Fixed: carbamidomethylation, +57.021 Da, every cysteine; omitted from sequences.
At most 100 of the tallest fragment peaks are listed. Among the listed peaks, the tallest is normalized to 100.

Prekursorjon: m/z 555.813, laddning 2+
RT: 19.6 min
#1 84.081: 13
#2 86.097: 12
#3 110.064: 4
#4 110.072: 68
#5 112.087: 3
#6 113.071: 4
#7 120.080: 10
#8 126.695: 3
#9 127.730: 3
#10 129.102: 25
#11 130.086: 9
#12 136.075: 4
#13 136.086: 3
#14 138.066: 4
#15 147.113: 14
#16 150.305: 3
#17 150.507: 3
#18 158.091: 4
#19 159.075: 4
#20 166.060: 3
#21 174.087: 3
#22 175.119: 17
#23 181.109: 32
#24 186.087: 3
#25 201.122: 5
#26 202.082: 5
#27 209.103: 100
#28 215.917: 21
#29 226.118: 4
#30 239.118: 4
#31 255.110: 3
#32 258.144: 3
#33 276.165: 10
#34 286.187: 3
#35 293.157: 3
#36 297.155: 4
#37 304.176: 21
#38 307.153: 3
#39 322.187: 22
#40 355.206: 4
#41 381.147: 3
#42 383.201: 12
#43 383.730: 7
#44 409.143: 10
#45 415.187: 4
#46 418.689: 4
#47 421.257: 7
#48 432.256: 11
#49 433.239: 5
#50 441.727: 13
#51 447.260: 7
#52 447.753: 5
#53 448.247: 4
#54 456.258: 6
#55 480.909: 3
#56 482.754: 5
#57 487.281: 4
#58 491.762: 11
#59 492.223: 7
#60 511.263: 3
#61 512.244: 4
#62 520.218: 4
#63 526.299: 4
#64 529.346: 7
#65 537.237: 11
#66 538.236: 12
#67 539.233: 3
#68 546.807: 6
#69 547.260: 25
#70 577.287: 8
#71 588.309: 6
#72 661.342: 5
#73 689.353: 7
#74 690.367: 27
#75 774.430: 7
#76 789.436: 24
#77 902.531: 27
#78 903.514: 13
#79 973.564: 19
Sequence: HAIVICNRK
Estimated probability: 0.99
Could also be: none
Modifications: only the fixed ones
Molecular formula: C47H83N17O12S
Explained intensity: 55%
Backbone bonds with an ion: 6 of 8
Residues whose order the peaks leave open: C6-R8
Fragment matches:
84.081,immonium K-NH3
86.097,immonium L/I
110.072,immonium H
112.087,immonium R-NH3
129.102,y1-H2O
130.086,y1-NH3
147.113,y1
181.109,a2
209.103,b2
286.187,y2-NH3
304.176,b3-H2O
322.187,b3
421.257,b4
482.754,b8²⁺
487.281,y8²⁺
546.807,p-H2O²⁺
577.287,y4
690.367,y5
789.436,y6
902.531,y7
973.564,y8

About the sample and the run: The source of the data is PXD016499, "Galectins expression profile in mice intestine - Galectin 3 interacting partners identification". organism=Mus musculus. Cleavage enzyme: trypsin. The experiment used HCD for fragmentation.